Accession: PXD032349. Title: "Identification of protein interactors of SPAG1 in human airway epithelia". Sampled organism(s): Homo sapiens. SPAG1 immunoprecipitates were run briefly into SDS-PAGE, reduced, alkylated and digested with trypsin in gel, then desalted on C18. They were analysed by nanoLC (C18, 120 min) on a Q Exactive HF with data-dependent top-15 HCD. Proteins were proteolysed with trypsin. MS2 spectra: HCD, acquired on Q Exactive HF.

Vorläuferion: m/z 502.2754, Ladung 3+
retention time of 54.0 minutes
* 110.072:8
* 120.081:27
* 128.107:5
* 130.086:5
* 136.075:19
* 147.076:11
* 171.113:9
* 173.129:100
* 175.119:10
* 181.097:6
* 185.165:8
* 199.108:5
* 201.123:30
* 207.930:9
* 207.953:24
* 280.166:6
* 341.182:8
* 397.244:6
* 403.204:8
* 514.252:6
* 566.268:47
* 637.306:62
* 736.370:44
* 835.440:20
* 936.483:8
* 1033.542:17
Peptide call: SISALPTVVAYNNR, probability 99%
Mods: none; Elemental formula: C66H109N19O21; Calculated mass: 1503.8045 Da; Intensity explained: 79%; Cleavages seen: 9 of 13; Species: Homo sapiens; Stretches of unproven order: S1-I2, S3-L5
Peak annotations: a2 = 173.129 | y5 = 637.306 | y4 = 566.268 | y6 = 736.370 | b2 = 201.123 | y7 = 835.440 | immonium Y = 136.075 | y9 = 1033.542 | y1 = 175.119 | internal VA = 171.113 | y8 = 936.483 | y3 = 403.204 | b4-18 = 341.182 | internal PTVV = 397.244 | internal PT-18 = 181.097 | internal PT = 199.108